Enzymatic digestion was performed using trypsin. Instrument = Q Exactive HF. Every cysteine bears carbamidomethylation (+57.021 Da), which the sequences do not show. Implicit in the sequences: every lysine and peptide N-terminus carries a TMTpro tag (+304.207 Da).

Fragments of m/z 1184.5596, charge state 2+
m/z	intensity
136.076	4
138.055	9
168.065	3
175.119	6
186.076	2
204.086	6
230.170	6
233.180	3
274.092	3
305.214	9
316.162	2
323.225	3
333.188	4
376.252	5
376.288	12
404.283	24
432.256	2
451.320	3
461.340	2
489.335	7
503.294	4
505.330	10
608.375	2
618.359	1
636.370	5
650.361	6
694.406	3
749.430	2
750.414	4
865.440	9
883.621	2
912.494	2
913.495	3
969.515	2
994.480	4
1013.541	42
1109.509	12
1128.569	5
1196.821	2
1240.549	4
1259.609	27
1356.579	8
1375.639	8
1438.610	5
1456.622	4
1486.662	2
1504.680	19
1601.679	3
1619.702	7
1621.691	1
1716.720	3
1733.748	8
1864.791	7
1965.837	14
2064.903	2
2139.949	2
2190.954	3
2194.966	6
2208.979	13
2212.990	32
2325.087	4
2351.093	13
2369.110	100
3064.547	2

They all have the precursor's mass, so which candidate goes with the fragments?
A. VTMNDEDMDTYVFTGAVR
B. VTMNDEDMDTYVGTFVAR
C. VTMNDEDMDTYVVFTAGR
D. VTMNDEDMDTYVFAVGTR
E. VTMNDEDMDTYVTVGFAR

D. b and y ions with a match: 18 for A, 17 for B, 17 for C, 20 for D and 17 for E.

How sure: high
Peak assignments: 1013.541: y9; 1259.609: y11; 404.283: b1; 1109.509: b7; 376.288: a1; 505.330: b2; 305.214: intact tag; 865.440: b5; 1619.702: b11; 650.361: y6; 175.119: y1; 636.370: b3; 1128.569: y10; 1438.610: b10-H2O; 1456.622: b10; 750.414: b4; 503.294: y5; 136.076: immonium Y; 994.480: b6; 1240.549: b8; 333.188: y3; 1601.679: b11-H2O; 1486.662: y13-NH3; 432.256: y4; 749.430: y7; 912.494: y8; 316.162: y3-NH3; 608.375: a3; 618.359: b3-H2O